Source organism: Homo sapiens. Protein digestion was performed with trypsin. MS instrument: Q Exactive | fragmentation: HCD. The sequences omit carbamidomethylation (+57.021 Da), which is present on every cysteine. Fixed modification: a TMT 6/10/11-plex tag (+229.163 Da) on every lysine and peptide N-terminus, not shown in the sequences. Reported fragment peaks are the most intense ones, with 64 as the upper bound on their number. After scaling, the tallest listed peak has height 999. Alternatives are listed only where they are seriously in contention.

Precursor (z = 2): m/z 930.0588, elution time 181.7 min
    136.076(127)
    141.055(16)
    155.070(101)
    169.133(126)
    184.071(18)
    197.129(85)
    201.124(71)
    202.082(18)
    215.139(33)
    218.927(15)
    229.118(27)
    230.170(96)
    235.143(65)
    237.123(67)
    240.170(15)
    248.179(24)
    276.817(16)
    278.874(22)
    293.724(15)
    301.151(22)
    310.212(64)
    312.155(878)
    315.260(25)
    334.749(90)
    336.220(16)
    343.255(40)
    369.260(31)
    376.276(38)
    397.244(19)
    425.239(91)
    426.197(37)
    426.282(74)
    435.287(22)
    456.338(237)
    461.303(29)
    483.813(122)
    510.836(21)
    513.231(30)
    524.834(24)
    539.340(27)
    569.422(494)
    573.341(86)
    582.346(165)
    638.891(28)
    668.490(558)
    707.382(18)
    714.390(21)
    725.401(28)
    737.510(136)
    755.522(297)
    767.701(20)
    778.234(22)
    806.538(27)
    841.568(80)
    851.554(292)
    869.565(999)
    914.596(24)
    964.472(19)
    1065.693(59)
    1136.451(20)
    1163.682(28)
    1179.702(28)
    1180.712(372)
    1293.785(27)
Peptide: LLIVSNPVDILTYVA, probability 0.80; alternatively LIIVSNPVDILTYVA, probability 0.15
Observed mass: 1858.103 Da
Interpreted peaks for the first candidate: 136.076 (imm(Y)) | 169.133 (int PV-28) | 184.071 (int SN-18) | 197.129 (int PV) | 201.124 (int DI-28) | 202.082 (int SN) | 215.139 (int LT) | 229.118 (int DI) | 230.170 (intact tag) | 301.151 (int VSN) | 312.155 (int PVD) | 315.260 (a1) | 343.255 (b1) | 425.239 (int PVDI) | 426.197 (int NPVD) | 456.338 (b2) | 569.422 (b3) | 668.490 (b4) | 737.510 (b5-18) | 755.522 (b5) | 841.568 (a6) | 851.554 (b6-18) | 869.565 (b6) | 1065.693 (b8) | 1163.682 (b9-17) | 1180.712 (b9)